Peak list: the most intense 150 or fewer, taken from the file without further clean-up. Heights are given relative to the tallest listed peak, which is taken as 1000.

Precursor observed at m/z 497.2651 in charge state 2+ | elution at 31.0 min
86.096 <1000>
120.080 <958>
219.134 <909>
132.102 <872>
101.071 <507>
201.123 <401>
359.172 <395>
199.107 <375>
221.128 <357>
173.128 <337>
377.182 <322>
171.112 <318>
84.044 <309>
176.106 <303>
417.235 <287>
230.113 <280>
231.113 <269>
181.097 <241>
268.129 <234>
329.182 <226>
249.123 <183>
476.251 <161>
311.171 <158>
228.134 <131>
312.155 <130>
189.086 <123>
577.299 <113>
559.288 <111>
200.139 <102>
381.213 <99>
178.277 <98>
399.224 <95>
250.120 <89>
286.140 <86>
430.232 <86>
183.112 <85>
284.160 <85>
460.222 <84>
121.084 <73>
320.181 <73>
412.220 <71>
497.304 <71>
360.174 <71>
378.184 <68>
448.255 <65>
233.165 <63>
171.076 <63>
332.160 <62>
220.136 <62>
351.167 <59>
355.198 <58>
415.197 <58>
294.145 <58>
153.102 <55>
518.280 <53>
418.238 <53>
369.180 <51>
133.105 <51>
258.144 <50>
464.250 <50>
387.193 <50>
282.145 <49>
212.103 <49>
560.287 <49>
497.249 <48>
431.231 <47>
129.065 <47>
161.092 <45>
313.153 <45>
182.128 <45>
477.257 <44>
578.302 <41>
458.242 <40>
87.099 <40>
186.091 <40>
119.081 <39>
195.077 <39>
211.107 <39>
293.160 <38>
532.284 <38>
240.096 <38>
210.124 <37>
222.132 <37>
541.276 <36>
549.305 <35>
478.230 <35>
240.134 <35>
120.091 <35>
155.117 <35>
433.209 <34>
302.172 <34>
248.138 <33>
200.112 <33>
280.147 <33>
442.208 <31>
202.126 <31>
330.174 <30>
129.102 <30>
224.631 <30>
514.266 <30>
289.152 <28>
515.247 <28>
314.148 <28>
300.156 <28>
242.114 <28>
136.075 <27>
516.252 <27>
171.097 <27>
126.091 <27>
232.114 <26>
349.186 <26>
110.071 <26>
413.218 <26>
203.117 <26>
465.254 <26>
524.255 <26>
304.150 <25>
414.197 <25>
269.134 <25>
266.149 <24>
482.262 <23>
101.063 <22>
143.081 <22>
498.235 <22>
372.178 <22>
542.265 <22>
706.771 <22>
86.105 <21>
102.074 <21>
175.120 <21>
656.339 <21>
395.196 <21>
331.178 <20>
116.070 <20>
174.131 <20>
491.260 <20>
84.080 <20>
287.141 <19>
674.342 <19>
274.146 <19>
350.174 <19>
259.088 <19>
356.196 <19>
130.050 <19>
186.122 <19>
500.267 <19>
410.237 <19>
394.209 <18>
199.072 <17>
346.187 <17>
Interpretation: FTQVTPTSL
Confidence: 0.99
Monoisotopic mass: 992.5179 Da
Precursor mass error: -2.2 ppm
Intensity explained: 74%
Bond coverage: 7 of 8
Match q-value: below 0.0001
From protein: Fibronectin (FN1, P02751)
Protein positions: 1821-1829
Observed mass: 992.516 Da
Annotated peaks: Imm-Q-NH3 at 84.044 | Imm-L/I at 86.096 | Imm-L/I 13C at 87.099 | Imm-Q at 101.071 | Imm-Q 13C at 102.074 | Imm-F at 120.080 | Imm-F 13C at 121.084 | y1 at 132.102 | y1 13C at 133.105 | internal TS-CO at 161.092 | internal TS-H2O at 171.076 | internal TP-CO at 171.112 | internal TP-H2O at 181.097 | internal TS at 189.086 | internal TP at 199.107 | internal TP 13C at 200.112 | internal QV-CO at 200.139 | y2-H2O at 201.123 | y2-H2O 13C at 202.126 | internal TQ-H2O at 212.103 | y2 at 219.134 | y2 13C at 220.136 | a2 at 221.128 | a2 13C at 222.132 | internal QV at 228.134 | internal TQ at 230.113 | b2-H2O at 231.113 | b2-H2O 13C at 232.114 | b2 at 249.123 | internal PTS-H2O at 268.129 | internal PTS-H2O 13C at 269.134 | internal TPT-H2O at 282.145 | internal PTS at 286.140 | internal PTS 13C at 287.141 | internal TPT at 300.156 | y3-H2O at 302.172 | internal TQV-H2O at 311.171 | y3 at 320.181 | internal TQV at 329.182 | a3 at 349.186 | b3-H2O at 359.172 | b3-H2O 13C at 360.174 | b3 at 377.182 | b3 13C at 378.184 | y4-H2O at 399.224 | y4 at 417.235 | y4 13C at 418.238 | internal TQVT at 430.232 | internal TQVT 13C at 431.231 | a4 at 448.255 | b4-H2O at 458.242 | b4 at 476.251 | b4 13C at 477.257 | y5-H2O at 500.267 | y5 at 518.280 | a5 at 549.305 | b5-H2O at 559.288 | b5-H2O 13C at 560.287 | b5 at 577.299 | b5 13C at 578.302 | b6-H2O at 656.339 | b6 at 674.342

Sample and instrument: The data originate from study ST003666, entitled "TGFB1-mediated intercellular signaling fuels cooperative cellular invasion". Species of origin: Homo sapiens. Recorded for this sample: material: conditioned medium; strain: leader subpopulation. The peptides result from digestion with trypsin. Fragment spectra were generated by HCD and measured on Thermo Orbitrap Fusion Lumos Tribrid.